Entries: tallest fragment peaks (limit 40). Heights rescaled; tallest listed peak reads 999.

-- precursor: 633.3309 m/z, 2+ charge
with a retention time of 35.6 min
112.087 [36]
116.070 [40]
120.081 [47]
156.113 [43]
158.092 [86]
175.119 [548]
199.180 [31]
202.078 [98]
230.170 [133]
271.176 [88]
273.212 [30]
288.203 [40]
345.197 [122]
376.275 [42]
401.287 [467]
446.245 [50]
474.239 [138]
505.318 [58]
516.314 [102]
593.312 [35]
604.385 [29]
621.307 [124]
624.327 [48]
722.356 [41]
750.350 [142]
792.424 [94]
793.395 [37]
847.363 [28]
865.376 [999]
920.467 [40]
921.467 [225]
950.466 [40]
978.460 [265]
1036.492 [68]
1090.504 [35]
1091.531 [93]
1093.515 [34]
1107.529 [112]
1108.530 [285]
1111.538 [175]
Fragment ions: y1 175.119; y2 288.203; y3 401.287; y4 516.314; y6 792.424; y7 921.467; b1 345.197; b2 474.239; b3 621.307; b4 750.350; b5 865.376; b6 978.460; y1-NH3 158.092; y2-NH3 271.176; b5-H2O 847.363; a2 446.245; a3 593.312; a4 722.356; a6 950.466; precursor-H2O++ 624.327; Imm-R-NH3 112.087; Imm-F 120.081; whole tag 230.170
Possible identities:
1) [+229.1629]-DEFEDLLR	confident, 99%
Precursor error: -2.3 ppm
Backbone bonds with an ion: 7 of 7
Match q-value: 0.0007
Protein: Diaminopimelate decarboxylase (lysA, A0A411DP86)
Location: 387-394
Neutral mass: 1264.647 Da

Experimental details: Source species: Chryseobacterium sp. P567. Sample details: strain: WX1; material: cells; time: 24 h; medium: doxycycline degradation medium. Enzyme used for proteolysis: trypsin. Spectra were acquired by HCD fragmentation; the instrument was Orbitrap Exploris 480.